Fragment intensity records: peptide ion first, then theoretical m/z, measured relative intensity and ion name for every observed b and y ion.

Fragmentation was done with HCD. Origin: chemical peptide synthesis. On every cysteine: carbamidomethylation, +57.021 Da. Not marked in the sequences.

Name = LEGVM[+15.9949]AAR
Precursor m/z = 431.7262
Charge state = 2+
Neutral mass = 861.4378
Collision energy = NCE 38
m/z  int [%]  Annotation
175.119  100.0  y1
243.134  34.7  b2
300.155  15.5  b3
317.193  28.1  y3
464.229  27.0  y4
620.318  43.1  y6
749.361  26.5  y7

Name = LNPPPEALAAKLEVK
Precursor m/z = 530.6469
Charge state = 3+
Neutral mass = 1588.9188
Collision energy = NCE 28
m/z  int [%]  Annotation
147.113  1.2  y1
228.134  19.1  b2
246.181  5.2  y2
325.187  0.4  b3
344.224  0.2  y6²⁺
375.224  0.4  y3
379.742  0.4  y7²⁺
436.284  0.1  y8²⁺
471.803  0.4  y9²⁺
488.308  0.9  y4
536.324  0.3  y10²⁺
584.850  11.2  y11²⁺
616.403  0.5  y5
633.377  32.7  y12²⁺
681.903  100.0  y13²⁺
687.440  1.0  y6
719.372  0.2  b7
738.925  1.6  y14²⁺
758.477  1.0  y7
871.561  0.5  y8
942.598  0.6  y9
1071.641  0.2  y10
1168.694  3.0  y11
1265.746  0.5  y12

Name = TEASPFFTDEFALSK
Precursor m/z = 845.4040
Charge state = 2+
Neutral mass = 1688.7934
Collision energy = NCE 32
m/z  int [%]  Annotation
147.113  5.2  y1
231.098  100.0  b2
234.145  18.2  y2
302.135  43.2  b3
347.229  11.3  y3
389.167  15.0  b4
418.266  10.6  y4
486.219  1.0  b5
565.334  14.2  y5
602.798  0.9  y10²⁺
633.288  2.0  b6
651.324  33.4  y11²⁺
694.377  12.6  y6
694.840  5.2  y12²⁺
809.404  15.5  y7
910.452  35.1  y8
996.431  0.8  b9
1057.520  48.9  y9
1204.589  20.9  y10
1301.641  77.3  y11
1388.673  13.1  y12
1459.710  12.9  y13